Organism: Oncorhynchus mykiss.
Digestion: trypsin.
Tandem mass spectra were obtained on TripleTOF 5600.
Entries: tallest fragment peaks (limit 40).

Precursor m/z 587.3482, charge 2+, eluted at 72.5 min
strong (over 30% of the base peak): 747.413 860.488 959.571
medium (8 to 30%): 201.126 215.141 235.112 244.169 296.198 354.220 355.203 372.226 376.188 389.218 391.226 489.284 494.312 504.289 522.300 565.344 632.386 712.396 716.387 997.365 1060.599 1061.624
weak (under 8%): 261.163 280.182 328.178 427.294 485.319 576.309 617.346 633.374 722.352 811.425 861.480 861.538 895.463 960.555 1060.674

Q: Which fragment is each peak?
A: 860.488 is y7, 959.571 is y8, 747.413 is y6, 296.198 is b3-H2O, 244.169 is y2, 1060.599 is y9, 355.203 is y3-NH3, 632.386 is y5, 215.141 is b2, 354.220 is y3-H2O, 376.188 is int. LDF, 201.126 is int. TV, 522.300 is y9-NH3++, 372.226 is y3, 261.163 is int. FI, 427.294 is b4, 485.319 is y4

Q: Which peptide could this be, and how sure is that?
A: ITVLDFIQPK
Chance of being right: 0.99
Not ruled out: none in contention